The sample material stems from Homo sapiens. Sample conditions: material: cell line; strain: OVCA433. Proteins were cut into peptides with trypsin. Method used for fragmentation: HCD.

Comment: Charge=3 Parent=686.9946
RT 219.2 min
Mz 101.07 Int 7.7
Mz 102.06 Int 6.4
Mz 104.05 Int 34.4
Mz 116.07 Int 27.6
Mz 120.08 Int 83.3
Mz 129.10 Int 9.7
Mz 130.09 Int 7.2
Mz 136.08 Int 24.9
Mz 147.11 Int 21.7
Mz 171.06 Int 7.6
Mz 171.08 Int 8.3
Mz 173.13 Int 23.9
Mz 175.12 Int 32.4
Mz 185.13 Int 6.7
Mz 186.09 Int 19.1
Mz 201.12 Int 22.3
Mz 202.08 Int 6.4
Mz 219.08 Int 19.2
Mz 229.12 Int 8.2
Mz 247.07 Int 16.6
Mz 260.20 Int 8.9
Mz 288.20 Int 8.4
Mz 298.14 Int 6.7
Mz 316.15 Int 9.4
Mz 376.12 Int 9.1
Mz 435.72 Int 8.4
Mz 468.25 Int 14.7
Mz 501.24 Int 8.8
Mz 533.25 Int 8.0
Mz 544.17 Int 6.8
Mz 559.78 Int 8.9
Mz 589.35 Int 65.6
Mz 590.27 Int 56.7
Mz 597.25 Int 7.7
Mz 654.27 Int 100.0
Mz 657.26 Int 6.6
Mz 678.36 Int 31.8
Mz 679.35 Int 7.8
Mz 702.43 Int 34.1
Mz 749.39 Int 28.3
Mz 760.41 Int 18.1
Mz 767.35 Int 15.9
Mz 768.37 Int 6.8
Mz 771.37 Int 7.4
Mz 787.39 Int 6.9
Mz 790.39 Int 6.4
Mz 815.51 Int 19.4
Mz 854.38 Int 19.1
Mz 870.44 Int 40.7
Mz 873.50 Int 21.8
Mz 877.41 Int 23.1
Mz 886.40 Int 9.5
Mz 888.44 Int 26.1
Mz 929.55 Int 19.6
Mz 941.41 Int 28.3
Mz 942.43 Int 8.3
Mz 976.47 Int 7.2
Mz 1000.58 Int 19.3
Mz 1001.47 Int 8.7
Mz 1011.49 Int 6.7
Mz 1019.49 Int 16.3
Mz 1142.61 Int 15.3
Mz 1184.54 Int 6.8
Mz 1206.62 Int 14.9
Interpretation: PLEQTFATMVSSLGSGM(+15.99)MR (prob. 0.55); alternatively PLEQTFATMVSSLGSGMM(+15.99)R (prob. 0.45)
The doubt is over which residue is modified.
Protein: Phosphatidylinositol-3-phosphatase SAC1 (SACM1L, Q9NTJ5)
Residues: 316-334
Precursor neutral mass: 2057.962 Da
Annotation under the best match:
* 101.07 = immonium Q
* 102.06 = immonium E
* 104.05 = immonium M
* 120.08 = immonium F
* 175.12 = y1
* 202.08 = GSG internal
* 468.25 = b4
* 533.25 = y5-CH4SO
* 590.27 = y6-CH4SO
* 597.25 = y5
* 654.27 = y6
* 767.35 = y7
* 787.39 = b7
* 854.38 = y8
* 870.44 = b8-H2O
* 877.41 = y9-CH4SO
* 888.44 = b8
* 941.41 = y9
* 1001.47 = b9-H2O
* 1019.49 = b9